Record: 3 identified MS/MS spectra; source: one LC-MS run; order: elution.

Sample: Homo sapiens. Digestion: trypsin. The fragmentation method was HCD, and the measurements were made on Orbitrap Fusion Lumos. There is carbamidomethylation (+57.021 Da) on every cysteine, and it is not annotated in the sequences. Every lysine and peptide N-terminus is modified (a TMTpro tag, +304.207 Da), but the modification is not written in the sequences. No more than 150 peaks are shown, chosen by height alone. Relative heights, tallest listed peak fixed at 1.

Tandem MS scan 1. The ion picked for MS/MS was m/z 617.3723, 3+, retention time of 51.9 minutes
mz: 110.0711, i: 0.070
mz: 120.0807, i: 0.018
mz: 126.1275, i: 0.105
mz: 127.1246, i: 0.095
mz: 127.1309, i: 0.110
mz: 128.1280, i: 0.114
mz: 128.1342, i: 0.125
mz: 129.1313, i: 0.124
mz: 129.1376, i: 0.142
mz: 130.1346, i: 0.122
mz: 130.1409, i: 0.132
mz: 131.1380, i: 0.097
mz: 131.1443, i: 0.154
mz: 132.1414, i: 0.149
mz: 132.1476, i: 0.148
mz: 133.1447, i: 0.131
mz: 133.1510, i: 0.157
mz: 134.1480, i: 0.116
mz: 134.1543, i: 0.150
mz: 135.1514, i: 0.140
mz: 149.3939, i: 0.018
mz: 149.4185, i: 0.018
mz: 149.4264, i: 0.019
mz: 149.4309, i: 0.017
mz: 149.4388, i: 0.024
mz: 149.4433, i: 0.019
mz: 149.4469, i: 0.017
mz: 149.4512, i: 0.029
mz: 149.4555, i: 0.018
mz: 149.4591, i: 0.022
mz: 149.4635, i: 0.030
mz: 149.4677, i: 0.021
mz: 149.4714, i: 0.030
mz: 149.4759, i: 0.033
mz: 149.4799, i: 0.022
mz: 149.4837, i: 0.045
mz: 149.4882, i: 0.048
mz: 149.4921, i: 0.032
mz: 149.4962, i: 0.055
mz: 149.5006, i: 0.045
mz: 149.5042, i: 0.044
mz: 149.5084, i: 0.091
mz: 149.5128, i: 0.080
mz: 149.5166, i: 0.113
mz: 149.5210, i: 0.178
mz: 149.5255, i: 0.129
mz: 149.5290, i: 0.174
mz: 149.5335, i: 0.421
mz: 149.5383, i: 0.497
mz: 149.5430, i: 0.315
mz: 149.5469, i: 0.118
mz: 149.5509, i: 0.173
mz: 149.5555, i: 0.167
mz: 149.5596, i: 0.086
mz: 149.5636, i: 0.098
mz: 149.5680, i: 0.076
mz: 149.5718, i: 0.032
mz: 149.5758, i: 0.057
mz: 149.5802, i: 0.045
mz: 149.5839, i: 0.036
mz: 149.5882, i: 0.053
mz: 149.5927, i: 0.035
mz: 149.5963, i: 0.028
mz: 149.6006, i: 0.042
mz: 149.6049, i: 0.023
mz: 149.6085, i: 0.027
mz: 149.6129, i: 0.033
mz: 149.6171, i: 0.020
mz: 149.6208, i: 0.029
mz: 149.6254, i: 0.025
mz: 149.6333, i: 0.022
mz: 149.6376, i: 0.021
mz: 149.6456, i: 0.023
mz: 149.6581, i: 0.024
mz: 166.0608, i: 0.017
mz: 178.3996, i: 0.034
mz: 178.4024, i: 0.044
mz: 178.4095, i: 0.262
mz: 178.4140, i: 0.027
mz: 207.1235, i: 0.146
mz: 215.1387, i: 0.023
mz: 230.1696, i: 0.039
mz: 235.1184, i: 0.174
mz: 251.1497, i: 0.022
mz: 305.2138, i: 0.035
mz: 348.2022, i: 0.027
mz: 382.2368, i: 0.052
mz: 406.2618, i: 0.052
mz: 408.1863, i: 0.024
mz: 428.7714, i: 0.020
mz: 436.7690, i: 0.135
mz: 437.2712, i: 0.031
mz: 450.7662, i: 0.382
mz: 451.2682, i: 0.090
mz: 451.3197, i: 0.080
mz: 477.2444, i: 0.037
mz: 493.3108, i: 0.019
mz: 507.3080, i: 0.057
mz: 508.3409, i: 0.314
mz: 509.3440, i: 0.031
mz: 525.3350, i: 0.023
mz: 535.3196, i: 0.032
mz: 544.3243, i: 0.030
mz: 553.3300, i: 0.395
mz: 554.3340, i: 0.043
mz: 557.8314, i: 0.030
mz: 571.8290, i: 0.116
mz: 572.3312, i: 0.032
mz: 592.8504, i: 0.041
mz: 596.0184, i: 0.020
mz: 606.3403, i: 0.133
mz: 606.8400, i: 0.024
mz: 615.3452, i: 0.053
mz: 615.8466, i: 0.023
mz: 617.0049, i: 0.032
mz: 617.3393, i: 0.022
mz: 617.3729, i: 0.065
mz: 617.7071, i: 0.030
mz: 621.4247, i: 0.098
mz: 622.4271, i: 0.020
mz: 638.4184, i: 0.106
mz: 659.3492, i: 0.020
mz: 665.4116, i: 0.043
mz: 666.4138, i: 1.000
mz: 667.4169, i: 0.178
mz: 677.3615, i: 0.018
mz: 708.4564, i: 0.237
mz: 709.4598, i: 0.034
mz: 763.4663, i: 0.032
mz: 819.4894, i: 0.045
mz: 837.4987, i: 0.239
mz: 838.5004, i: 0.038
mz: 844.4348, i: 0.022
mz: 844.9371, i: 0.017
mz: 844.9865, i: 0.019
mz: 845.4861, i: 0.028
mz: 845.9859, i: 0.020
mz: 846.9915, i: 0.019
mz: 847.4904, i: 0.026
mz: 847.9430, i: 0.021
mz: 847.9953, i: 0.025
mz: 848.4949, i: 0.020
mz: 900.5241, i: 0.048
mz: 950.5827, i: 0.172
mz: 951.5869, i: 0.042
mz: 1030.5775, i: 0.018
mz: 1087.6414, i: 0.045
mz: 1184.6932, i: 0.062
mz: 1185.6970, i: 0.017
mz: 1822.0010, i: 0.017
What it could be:
  TFIPHLESLGK: high
Fragment assignments: [(451.3197, "y1"), (508.3409, "y2"), (621.4247, "y3"), (708.4564, "y4"), (837.4987, "y5"), (950.5827, "y6"), (1087.6414, "y7"), (544.3243, "y7²⁺"), (1184.6932, "y8"), (592.8504, "y8²⁺"), (406.2618, "b1"), (553.3300, "b2"), (666.4138, "b3"), (763.4663, "b4"), (900.5241, "b5"), (450.7662, "b5²⁺"), (507.3080, "b6²⁺"), (571.8290, "b7²⁺"), (615.3452, "b8²⁺"), (819.4894, "y5-H2O"), (535.3196, "b2-H2O"), (606.3403, "b8-H2O²⁺"), (525.3350, "a2"), (638.4184, "a3"), (617.3729, "p³⁺"), (207.1235, "int(PH-CO)"), (235.1184, "int(PH)"), (251.1497, "int(HL)"), (348.2022, "int(IPH)"), (477.2444, "int(PHLE)"), (677.3615, "int(PHLESL)"), (110.0711, "imm. H"), (120.0807, "imm. F"), (305.2138, "tag ion"), (126.1275, "tag reporter"), (127.1246, "tag reporter"), (127.1309, "tag reporter"), (128.1280, "tag reporter"), (128.1342, "tag reporter"), (129.1313, "tag reporter"), (129.1376, "tag reporter"), (130.1346, "tag reporter"), (130.1409, "tag reporter"), (131.1380, "tag reporter"), (131.1443, "tag reporter"), (132.1414, "tag reporter"), (132.1476, "tag reporter"), (133.1447, "tag reporter"), (133.1510, "tag reporter"), (134.1480, "tag reporter"), (134.1543, "tag reporter"), (135.1514, "tag reporter"), (451.2682, "b5²⁺ 13C"), (509.3440, "y2 13C"), (554.3340, "b2 13C"), (572.3312, "b7²⁺ 13C"), (606.8400, "b8-H2O²⁺ 13C"), (615.8466, "b8²⁺ 13C"), (617.7071, "p³⁺ 13C"), (622.4271, "y3 13C"), (667.4169, "b3 13C"), (709.4598, "y4 13C"), (838.5004, "y5 13C"), (951.5869, "y6 13C"), (1185.6970, "y8 13C")]

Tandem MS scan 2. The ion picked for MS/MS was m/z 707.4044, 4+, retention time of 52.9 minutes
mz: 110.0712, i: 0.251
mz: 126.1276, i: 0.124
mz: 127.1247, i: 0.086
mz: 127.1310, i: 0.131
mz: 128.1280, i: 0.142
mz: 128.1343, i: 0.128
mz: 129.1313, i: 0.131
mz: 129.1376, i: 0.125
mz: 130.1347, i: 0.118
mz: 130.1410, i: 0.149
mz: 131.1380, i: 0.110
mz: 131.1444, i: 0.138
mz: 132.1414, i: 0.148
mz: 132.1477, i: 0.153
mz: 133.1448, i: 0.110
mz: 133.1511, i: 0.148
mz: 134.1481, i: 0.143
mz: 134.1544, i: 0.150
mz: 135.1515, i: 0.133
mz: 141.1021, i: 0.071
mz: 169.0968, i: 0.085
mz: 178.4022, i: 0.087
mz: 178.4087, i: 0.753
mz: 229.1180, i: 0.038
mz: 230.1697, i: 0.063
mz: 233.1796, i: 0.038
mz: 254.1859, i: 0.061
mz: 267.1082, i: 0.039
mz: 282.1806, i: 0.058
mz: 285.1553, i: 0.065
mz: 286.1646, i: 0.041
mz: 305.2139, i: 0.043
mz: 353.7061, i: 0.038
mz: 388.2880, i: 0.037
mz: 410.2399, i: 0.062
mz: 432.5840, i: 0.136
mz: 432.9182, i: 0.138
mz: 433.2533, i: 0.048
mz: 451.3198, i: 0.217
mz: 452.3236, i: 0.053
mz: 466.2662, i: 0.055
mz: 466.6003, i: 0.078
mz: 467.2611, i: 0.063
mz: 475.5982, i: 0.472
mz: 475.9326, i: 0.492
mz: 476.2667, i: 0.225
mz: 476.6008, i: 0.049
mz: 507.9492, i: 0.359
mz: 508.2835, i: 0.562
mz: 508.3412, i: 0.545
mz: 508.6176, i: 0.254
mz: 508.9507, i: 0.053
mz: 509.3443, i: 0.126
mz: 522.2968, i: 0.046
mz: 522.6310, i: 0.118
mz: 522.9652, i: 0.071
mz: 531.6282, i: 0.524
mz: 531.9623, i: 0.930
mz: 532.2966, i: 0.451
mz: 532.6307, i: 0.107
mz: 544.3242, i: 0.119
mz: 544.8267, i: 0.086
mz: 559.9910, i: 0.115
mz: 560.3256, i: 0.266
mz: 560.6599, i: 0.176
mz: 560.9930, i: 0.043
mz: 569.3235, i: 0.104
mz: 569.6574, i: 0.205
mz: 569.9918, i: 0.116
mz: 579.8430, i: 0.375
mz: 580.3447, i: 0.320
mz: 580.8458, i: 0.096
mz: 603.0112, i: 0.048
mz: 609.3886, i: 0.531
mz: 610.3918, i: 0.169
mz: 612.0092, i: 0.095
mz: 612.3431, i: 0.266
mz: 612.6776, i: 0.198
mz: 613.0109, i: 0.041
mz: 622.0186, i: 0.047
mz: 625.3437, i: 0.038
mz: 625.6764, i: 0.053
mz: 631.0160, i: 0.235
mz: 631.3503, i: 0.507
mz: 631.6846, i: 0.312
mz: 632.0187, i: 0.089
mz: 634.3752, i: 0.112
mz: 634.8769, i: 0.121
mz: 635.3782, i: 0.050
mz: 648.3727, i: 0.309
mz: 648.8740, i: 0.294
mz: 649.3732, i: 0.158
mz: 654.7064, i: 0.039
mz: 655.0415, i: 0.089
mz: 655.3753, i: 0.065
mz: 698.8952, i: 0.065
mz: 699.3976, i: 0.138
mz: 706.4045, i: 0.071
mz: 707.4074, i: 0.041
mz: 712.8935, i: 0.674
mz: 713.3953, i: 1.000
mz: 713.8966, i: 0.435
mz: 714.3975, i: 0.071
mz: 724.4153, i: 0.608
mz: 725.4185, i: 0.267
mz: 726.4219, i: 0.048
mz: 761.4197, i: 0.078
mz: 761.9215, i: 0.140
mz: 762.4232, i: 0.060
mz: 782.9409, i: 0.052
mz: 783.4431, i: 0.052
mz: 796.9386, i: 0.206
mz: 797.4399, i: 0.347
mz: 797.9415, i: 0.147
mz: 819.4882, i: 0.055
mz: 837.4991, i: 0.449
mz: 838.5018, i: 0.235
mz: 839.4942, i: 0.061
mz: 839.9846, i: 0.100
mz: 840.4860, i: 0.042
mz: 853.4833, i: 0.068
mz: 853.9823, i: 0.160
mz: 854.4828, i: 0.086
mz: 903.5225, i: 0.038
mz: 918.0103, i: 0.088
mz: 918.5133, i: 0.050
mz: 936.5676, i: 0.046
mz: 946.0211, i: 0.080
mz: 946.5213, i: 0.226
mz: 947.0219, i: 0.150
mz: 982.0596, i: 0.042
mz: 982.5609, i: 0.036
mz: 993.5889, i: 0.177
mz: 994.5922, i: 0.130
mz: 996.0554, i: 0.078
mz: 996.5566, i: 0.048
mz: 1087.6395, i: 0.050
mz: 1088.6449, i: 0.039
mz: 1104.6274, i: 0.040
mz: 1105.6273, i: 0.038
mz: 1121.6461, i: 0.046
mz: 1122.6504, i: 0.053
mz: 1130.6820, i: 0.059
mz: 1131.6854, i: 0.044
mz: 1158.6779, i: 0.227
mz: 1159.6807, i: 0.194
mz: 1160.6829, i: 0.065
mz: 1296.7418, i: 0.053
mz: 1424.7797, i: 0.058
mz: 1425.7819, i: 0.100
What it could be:
  RLEAELAAHEPAIQGVLDTGK: high
Fragment assignments: [(451.3198, "y1"), (508.3412, "y2"), (609.3886, "y3"), (724.4153, "y4"), (837.4991, "y5"), (936.5676, "y6"), (993.5889, "y7"), (1121.6461, "y8"), (903.5225, "b5"), (1087.6395, "b7"), (544.3242, "b7²⁺"), (1158.6779, "b8"), (579.8430, "b8²⁺"), (648.3727, "b9²⁺"), (432.5840, "b9³⁺"), (1424.7797, "b10"), (712.8935, "b10²⁺"), (475.5982, "b10³⁺"), (761.4197, "b11²⁺"), (507.9492, "b11³⁺"), (796.9386, "b12²⁺"), (531.6282, "b12³⁺"), (853.4833, "b13²⁺"), (569.3235, "b13³⁺"), (612.0092, "b14³⁺"), (946.0211, "b15²⁺"), (631.0160, "b15³⁺"), (706.4045, "y4-H2O"), (353.7061, "y4-H2O²⁺"), (819.4882, "y5-H2O"), (1104.6274, "y8-NH3"), (1130.6820, "a8"), (707.4074, "p⁴⁺"), (141.1021, "int(PA-CO)"), (169.0968, "int(PA)"), (229.1180, "int(LD)"), (267.1082, "int(HE)"), (282.1806, "int(PAI)"), (285.1553, "int(QGV)"), (410.2399, "int(PAIQ)"), (467.2611, "int(PAIQG)"), (110.0712, "imm. H"), (305.2139, "tag ion"), (126.1276, "tag reporter"), (127.1247, "tag reporter"), (127.1310, "tag reporter"), (128.1280, "tag reporter"), (128.1343, "tag reporter"), (129.1313, "tag reporter"), (129.1376, "tag reporter"), (130.1347, "tag reporter"), (130.1410, "tag reporter"), (131.1380, "tag reporter"), (131.1444, "tag reporter"), (132.1414, "tag reporter"), (132.1477, "tag reporter"), (133.1448, "tag reporter"), (133.1511, "tag reporter"), (134.1481, "tag reporter"), (134.1544, "tag reporter"), (135.1515, "tag reporter"), (432.9182, "b9³⁺ 13C"), (433.2533, "b9³⁺ 13C2"), (452.3236, "y1 13C"), (475.9326, "b10³⁺ 13C"), (476.2667, "b10³⁺ 13C2"), (476.6008, "b10³⁺ 13C3"), (508.2835, "b11³⁺ 13C"), (508.6176, "b11³⁺ 13C2"), (508.9507, "b11³⁺ 13C3"), (509.3443, "y2 13C"), (531.9623, "b12³⁺ 13C"), (532.2966, "b12³⁺ 13C2"), (532.6307, "b12³⁺ 13C3"), (544.8267, "b7²⁺ 13C"), (569.6574, "b13³⁺ 13C"), (569.9918, "b13³⁺ 13C2"), (580.3447, "b8²⁺ 13C"), (580.8458, "b8²⁺ 13C2"), (610.3918, "y3 13C"), (631.3503, "b15³⁺ 13C"), (631.6846, "b15³⁺ 13C2"), (632.0187, "b15³⁺ 13C3"), (648.8740, "b9²⁺ 13C"), (649.3732, "b9²⁺ 13C2"), (713.3953, "b10²⁺ 13C"), (713.8966, "b10²⁺ 13C2"), (714.3975, "b10²⁺ 13C3"), (725.4185, "y4 13C"), (726.4219, "y4 13C2"), (761.9215, "b11²⁺ 13C"), (762.4232, "b11²⁺ 13C2"), (797.4399, "b12²⁺ 13C"), (797.9415, "b12²⁺ 13C2"), (838.5018, "y5 13C"), (994.5922, "y7 13C"), (1088.6449, "b7 13C"), (1105.6273, "y8-NH3 13C"), (1122.6504, "y8 13C"), (1131.6854, "a8 13C"), (1159.6807, "b8 13C"), (1160.6829, "b8 13C2"), (1425.7819, "b10 13C")]

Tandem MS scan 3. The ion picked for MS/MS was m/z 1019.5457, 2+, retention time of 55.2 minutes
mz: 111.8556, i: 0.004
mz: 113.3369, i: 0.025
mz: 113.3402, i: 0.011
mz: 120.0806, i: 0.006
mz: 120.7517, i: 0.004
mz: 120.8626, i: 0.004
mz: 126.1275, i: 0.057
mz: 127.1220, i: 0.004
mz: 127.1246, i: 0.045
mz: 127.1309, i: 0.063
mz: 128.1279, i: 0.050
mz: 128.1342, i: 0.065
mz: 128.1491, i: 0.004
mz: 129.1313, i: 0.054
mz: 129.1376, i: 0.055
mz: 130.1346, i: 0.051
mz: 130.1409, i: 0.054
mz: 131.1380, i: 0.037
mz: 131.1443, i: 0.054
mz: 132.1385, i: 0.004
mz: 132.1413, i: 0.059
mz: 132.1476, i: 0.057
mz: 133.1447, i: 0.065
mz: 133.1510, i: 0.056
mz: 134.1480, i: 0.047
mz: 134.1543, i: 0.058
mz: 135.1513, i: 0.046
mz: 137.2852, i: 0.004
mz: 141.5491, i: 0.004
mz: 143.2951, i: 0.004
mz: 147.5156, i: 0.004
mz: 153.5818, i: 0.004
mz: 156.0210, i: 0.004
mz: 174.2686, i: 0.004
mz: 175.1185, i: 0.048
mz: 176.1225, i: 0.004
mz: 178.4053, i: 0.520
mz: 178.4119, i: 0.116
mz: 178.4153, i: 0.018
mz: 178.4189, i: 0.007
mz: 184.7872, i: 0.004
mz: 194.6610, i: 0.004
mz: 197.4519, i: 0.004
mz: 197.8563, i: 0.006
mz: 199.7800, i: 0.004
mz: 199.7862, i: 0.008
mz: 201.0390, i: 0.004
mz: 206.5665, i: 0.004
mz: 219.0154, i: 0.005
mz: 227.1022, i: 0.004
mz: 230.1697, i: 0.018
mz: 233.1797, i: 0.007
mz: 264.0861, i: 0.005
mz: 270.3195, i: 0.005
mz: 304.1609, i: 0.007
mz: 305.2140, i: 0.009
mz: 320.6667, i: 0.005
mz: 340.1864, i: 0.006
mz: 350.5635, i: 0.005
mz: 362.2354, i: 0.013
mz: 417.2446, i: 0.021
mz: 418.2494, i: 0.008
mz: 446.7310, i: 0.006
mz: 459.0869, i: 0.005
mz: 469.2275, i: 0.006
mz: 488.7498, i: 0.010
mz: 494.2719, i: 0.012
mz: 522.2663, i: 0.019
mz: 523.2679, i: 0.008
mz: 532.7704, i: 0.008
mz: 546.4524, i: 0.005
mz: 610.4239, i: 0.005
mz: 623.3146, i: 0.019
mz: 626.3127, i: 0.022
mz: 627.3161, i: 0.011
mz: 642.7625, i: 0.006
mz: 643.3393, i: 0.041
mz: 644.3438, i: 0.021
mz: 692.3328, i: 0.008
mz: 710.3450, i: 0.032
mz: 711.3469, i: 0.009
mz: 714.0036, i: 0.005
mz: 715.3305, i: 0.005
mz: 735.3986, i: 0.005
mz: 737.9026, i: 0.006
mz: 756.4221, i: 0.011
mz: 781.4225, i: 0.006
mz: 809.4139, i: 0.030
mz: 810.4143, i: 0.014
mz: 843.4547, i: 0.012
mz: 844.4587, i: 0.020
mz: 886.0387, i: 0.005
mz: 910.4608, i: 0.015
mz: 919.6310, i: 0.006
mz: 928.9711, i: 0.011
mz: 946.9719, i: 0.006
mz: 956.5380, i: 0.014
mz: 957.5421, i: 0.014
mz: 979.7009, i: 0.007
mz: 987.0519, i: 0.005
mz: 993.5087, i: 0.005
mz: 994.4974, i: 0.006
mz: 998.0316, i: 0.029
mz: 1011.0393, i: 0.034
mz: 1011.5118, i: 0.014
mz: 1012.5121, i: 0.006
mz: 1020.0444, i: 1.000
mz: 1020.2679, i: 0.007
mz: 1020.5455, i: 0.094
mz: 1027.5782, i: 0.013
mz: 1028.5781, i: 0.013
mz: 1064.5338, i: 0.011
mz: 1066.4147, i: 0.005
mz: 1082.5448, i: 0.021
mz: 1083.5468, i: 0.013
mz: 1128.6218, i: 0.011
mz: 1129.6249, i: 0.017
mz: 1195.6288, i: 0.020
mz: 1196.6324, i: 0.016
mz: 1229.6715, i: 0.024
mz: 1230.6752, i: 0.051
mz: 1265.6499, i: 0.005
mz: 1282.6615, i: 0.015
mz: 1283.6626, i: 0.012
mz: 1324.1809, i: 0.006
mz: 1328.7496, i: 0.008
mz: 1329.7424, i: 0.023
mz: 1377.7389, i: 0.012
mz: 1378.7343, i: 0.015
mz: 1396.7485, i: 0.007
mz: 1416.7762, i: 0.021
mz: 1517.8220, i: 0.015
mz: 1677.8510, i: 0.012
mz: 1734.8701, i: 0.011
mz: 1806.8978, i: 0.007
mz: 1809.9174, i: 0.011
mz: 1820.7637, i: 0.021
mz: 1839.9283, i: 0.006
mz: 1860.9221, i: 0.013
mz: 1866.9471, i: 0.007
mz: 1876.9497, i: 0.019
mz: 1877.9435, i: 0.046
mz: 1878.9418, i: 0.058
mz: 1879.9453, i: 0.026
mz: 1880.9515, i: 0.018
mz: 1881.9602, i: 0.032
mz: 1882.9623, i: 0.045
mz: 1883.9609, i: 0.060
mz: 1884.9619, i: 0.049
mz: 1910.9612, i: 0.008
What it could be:
  GCTSVTTALSLPELER: high
Fragment assignments: [(175.1185, "y1"), (304.1609, "y2"), (417.2446, "y3"), (643.3393, "y5"), (756.4221, "y6"), (843.4547, "y7"), (956.5380, "y8"), (1027.5782, "y9"), (1128.6218, "y10"), (1229.6715, "y11"), (1328.7496, "y12"), (362.2354, "b1"), (522.2663, "b2"), (623.3146, "b3"), (710.3450, "b4"), (809.4139, "b5"), (910.4608, "b6"), (1011.5118, "b7"), (1082.5448, "b8"), (1195.6288, "b9"), (1282.6615, "b10"), (626.3127, "y5-NH3"), (692.3328, "b4-H2O"), (1064.5338, "b8-H2O"), (1377.7389, "b11-H2O"), (494.2719, "a2"), (781.4225, "a5"), (340.1864, "int(LPE)"), (469.2275, "int(PELE)"), (305.2140, "tag ion"), (126.1275, "tag reporter"), (127.1220, "tag reporter"), (127.1246, "tag reporter"), (127.1309, "tag reporter"), (128.1279, "tag reporter"), (128.1342, "tag reporter"), (129.1313, "tag reporter"), (129.1376, "tag reporter"), (130.1346, "tag reporter"), (130.1409, "tag reporter"), (131.1380, "tag reporter"), (131.1443, "tag reporter"), (132.1385, "tag reporter"), (132.1413, "tag reporter"), (132.1476, "tag reporter"), (133.1447, "tag reporter"), (133.1510, "tag reporter"), (134.1480, "tag reporter"), (134.1543, "tag reporter"), (135.1513, "tag reporter"), (176.1225, "y1 13C"), (418.2494, "y3 13C"), (523.2679, "b2 13C"), (627.3161, "y5-NH3 13C"), (644.3438, "y5 13C"), (711.3469, "b4 13C"), (810.4143, "b5 13C"), (957.5421, "y8 13C"), (1012.5121, "b7 13C"), (1028.5781, "y9 13C"), (1083.5468, "b8 13C"), (1196.6324, "b9 13C"), (1283.6626, "b10 13C"), (1378.7343, "b11-H2O 13C")]